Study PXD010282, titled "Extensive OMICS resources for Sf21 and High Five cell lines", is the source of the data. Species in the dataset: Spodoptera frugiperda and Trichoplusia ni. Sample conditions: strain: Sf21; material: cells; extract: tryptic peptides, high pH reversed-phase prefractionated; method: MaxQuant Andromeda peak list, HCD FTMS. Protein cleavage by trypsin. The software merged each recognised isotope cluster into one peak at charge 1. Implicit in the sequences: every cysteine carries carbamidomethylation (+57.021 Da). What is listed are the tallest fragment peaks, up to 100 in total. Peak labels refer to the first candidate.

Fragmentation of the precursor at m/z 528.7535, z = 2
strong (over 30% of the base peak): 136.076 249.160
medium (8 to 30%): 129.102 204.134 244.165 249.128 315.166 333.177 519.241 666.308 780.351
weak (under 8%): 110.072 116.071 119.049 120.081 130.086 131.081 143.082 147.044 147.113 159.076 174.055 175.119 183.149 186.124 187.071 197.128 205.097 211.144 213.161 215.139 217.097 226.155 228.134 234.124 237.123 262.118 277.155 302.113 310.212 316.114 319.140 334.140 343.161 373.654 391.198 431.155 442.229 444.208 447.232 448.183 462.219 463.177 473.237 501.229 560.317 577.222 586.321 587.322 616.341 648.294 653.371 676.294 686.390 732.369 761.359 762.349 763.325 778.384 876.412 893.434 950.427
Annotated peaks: 147.113 is y1+; 204.134 is y2+; 333.177 is y3+; 462.219 is y4+; 519.241 is y5+; 666.308 is y6+; 780.351 is y7+; 893.434 is y8+; 277.155 is b2+; 391.198 is b3+; 129.102 is y1-H2O+; 130.086 is y1-NH3+; 186.124 is y2-H2O+; 315.166 is y3-H2O+; 444.208 is y4-H2O+; 501.229 is y5-H2O+; 648.294 is y6-H2O+; 762.349 is y7-H2O+; 763.325 is y7-NH3+; 876.412 is y8-NH3+; 249.160 is a2+; 159.076 is internal-GE-CO; 187.071 is internal-GE; 205.097 is internal-FG; 228.134 is internal-LN; 234.124 is internal-NF-CO; 262.118 is internal-NF; 316.114 is internal-GEE; 319.140 is internal-NFG; 334.140 is internal-FGE; 448.183 is internal-NFGE; 120.081 is imm F; 136.076 is imm Y
Peptide call: YLNFGEEGK [99%]
Mods: none; Formula: C48H69N11O16; Share of listed intensity explained: 75%; Bond coverage: 8 of 8; Observed mass: 1055.492 Da